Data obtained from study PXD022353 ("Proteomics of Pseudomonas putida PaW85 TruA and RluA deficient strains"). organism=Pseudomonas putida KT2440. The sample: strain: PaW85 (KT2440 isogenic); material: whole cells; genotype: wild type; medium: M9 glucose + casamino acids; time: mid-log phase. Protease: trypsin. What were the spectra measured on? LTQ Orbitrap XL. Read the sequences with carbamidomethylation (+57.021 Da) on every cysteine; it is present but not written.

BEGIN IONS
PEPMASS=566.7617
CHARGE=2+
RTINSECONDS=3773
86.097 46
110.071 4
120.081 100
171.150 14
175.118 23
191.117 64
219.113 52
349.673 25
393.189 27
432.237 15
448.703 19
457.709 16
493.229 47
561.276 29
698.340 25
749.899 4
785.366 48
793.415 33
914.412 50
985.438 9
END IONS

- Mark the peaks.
  175.118: y1 +R, 432.237: y3 +WA, 561.276: y4 +E, 698.340: y5 +H, 349.673: y5^2, 785.366: y6 +S, 393.189: y6^2, 914.412: y7 +E, 457.709: y7^2, 985.438: y8 +A, 493.229: y8^2, 219.113: b2 +FA, 448.703: y7-H2O^2, 191.117: a2, 110.071: H immonium, 120.081: F immonium

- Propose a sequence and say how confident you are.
  FAESHEWAR
Confidence: 0.99

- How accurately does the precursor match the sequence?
  With a calculated m/z of 566.7622, the error comes to -0.8 ppm.

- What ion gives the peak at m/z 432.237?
  That's y3 at m/z 432.237, in other words the last 3 residues (WAR), charge 1+.

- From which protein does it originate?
  Glycine cleavage system H protein 2 (gcvH2, Q88CI8), residues 10 to 18.

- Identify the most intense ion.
  What appears at m/z 120.081 is F immonium, namely the immonium ion of phenylalanine.